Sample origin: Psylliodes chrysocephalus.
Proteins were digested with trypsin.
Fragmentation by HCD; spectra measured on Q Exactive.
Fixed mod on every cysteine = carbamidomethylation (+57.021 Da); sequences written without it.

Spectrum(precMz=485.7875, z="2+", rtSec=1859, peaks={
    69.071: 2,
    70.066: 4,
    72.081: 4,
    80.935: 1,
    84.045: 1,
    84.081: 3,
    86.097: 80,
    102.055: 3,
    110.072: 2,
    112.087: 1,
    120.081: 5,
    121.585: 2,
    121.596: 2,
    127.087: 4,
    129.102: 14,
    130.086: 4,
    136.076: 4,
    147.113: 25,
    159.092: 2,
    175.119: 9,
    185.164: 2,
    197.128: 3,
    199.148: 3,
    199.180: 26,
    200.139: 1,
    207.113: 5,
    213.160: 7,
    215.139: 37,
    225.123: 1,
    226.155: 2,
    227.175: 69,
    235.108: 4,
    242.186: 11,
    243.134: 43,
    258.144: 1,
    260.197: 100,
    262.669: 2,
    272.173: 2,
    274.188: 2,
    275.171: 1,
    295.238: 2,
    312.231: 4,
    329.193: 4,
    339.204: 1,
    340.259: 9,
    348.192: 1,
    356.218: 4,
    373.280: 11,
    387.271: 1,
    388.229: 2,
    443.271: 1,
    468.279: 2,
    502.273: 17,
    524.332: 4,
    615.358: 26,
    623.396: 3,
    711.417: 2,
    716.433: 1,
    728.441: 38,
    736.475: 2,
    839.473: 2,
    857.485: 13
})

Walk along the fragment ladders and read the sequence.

The precursor's neutral mass is 969.560 Da, given m/z 485.7875 and charge 2+.

With water plus a proton (19.018) as the starting point, the y ladder from the C-terminus reads:
y1 175.119: +156.101 = R
y2 274.188: +99.069 = V
y3 388.229: +114.041 = N
y4 502.273: +114.044 = N
y5 615.358: +113.085 = L/I
y6 728.441: +113.083 = L/I
y7 857.485: +129.044 = E
Subtract the last y ion from the whole peptide (MH+): 113.08 = L/I

b ladder, read from the N-terminal end, beginning with a proton (1.007):
b2 243.134: +242.127 = a gap, perhaps E + L/I, or K + N
b3 356.218: +113.084 = L/I

The matching sequence is IEILNNVR, which has a calculated mass of 969.561 Da. Note that the steps do not separate L from I.

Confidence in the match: very high
Annotation: 72.081 V immonium; 84.045 E-H2O immonium; 86.097 L/I immonium; 102.055 E immonium; 112.087 R-NH3 immonium; 175.119 y1+; 199.180 internal IL-CO; 215.139 a2+; 225.123 b2-H2O+; 227.175 internal IL; 243.134 b2+; 274.188 y2+; 356.218 b3+; 388.229 y3+; 502.273 y4+; 615.358 y5+; 711.417 y6-NH3+; 728.441 y6+; 839.473 y7-H2O+; 857.485 y7+